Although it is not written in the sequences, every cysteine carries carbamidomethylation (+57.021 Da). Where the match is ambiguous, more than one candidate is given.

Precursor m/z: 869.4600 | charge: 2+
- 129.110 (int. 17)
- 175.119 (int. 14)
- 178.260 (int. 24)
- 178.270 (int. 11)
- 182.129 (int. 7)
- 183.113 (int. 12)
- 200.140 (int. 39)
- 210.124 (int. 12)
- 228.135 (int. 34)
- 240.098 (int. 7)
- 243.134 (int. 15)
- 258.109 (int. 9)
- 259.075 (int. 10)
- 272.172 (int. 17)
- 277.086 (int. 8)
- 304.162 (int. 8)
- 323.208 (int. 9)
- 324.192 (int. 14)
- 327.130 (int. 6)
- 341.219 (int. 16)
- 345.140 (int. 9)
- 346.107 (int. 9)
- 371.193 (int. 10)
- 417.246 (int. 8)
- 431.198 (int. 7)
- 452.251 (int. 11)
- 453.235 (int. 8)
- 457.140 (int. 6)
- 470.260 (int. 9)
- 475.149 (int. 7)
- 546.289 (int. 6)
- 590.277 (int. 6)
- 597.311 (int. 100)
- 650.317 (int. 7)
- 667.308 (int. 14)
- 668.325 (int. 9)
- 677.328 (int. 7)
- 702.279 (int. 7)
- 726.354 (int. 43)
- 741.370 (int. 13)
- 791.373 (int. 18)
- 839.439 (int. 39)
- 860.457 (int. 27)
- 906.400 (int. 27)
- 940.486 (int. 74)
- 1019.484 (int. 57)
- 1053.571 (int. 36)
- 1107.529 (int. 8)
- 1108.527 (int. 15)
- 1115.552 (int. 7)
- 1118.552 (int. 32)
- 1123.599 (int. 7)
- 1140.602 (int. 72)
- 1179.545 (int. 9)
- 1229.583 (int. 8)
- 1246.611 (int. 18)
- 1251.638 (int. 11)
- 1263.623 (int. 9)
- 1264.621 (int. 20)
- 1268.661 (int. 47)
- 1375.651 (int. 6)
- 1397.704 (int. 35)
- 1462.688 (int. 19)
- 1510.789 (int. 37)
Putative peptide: QVLEQSLTLEPNNPR
Confidence: 0.99
PTMs: none; Monoisotopic mass: 1736.9057 Da; Precursor error: -0.2 ppm; Explained intensity: 64%; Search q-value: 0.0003; From protein: Cytochrome-c-type biogenesis protein (cycH, Q2KAP2); Position in protein: 209-223; Organism: Rhizobium etli; Precursor neutral mass: 1736.905 Da; Order not shown by the fragments: Q1-V2, P11-N13
Identified fragments:
y(1) +R 175.119
y(2) +P 272.172
y(5) +PNN 597.311
y(6) +E 726.354
y(7) +L 839.439
y(8) +T 940.486
y(9) +L 1053.571
y(10) +S 1140.602
y(11) +Q 1268.661
y(12) +E 1397.704
y(13) +L 1510.789
b(2) +QV 228.135
b(3) +L 341.219
b(4) +E 470.260
y(11)-NH3 1251.638
b(2)-H2O 210.124
b(3)-H2O 323.208
b(3)-NH3 324.192
b(4)-H2O 452.251
b(4)-NH3 453.235
b(6)-NH3 668.325
b(10)-H2O 1123.599
a(2) 200.140
parent-H2O++ 860.457
int(EQ-H2O) 240.098
int(LE) 243.134
int(EQ) 258.109
int(EQS-H2O) 327.130
int(EQS) 345.140
int(LEQ) 371.193
Probable second peptide in the scan: EM[+15.9949]SEQVLDNMEIER (2+, m/z 869.88): b(2) 277.086, y(2) 304.162, y(3) 417.246, y(4) 546.289, y(5) 677.328, y(6) 791.373, y(7) 906.400, y(8) 1019.484, y(9) 1118.552, y(10) 1246.611, y(11) 1375.651, y(12) 1462.688

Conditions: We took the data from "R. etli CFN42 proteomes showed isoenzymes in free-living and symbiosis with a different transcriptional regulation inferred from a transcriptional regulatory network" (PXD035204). Organism(s): Rhizobium etli CFN 42. Experimental condition: strain: CFN42; material: free-living cells; setting: free-living culture; time: 6 h growth; medium: minimal medium with ammonium chloride and succinate. Proteolysis was carried out with trypsin. Spectra from LTQ, fragmentation method HCD.